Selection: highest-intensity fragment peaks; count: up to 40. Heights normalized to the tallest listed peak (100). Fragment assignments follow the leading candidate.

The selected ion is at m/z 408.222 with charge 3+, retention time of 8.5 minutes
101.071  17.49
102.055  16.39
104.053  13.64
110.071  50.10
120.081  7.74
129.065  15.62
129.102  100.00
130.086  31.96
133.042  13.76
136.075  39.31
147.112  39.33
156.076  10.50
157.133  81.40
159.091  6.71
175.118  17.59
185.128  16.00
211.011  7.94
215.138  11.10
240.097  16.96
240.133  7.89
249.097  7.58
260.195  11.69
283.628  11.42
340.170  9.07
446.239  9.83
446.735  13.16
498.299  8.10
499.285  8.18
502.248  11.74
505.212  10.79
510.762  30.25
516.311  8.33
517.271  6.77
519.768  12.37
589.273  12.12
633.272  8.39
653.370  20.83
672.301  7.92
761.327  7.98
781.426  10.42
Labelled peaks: 147.112 y1; 260.195 y2; 516.311 y4; 653.370 y5; 781.426 y6; 519.768 y8^2; 185.128 b2; 129.102 y1-18; 130.086 y1-17; 498.299 y4-18; 499.285 y4-17; 446.735 y7-17^2; 510.762 y8-18^2; 157.133 a2; 101.071 Imm-Q; 102.055 Imm-E; 110.071 Imm-H
Leading candidate: ALEQQHQQLK, 0.99
Modifications: none
Molecular formula: C52H87N17O17
Monoisotopic mass: 1221.6466 Da
Share of listed intensity explained: 64%
Backbone bonds with an ion: 6 of 9
Measured neutral mass: 1221.644 Da

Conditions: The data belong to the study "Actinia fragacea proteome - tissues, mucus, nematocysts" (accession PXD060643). The sample was prepared from Actinia fragacea. The sample: extract: SDT buffer protein extract, trypsin digest. Proteins were proteolysed with trypsin. The fragmentation method was HCD, and the measurements were made on Q Exactive HF.